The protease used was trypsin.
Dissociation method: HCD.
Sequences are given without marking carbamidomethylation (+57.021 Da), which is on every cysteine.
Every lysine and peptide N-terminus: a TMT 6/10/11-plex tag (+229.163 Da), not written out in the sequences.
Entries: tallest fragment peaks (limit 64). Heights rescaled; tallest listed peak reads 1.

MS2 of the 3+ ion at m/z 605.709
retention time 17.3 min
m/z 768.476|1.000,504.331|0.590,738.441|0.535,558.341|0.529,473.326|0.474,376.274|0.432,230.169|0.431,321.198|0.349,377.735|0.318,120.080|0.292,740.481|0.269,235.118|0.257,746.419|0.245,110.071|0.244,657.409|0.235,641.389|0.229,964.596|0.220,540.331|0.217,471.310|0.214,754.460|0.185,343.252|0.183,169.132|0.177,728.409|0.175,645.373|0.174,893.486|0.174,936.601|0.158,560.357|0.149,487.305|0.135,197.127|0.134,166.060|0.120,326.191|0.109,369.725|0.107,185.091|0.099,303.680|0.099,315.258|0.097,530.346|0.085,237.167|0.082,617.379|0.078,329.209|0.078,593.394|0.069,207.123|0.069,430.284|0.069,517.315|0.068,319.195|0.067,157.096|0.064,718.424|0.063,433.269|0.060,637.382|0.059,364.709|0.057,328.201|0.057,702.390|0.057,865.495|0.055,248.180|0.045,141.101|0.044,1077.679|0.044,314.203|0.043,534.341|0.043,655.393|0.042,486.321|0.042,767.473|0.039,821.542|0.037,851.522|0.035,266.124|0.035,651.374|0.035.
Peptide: IQSPLPVIPHQK, probability 99%
Chemical formula: C79[13C]8H145N19[15N]2O20 | Calculated mass: 1814.1184 Da | Neutral mass: 1814.105 Da | Cleavage: one end was not made by the enzyme
Fragment ions: {"y1": 376.274, "y2": 504.331, "y3": 641.389, "y3^2+": 321.198, "y4": 738.441, "y4^2+": 369.725, "y5": 851.522, "b1": 343.252, "b2": 471.310, "b3": 558.341, "b4": 655.393, "b5": 768.476, "b7": 964.596, "b8": 1077.679, "y2-H2O": 486.321, "y2-NH3": 487.305, "b3-H2O": 540.331, "b4-H2O": 637.382, "a1": 315.258, "a3": 530.346, "a5": 740.481, "a7": 936.601, "int SP-CO": 157.096, "int PV-CO": 169.132, "int SP": 185.091, "int PV": 197.127, "int PH-CO": 207.123, "int PH": 235.118, "int HQ": 266.124, "imm(H)": 110.071, "intact tag": 230.169}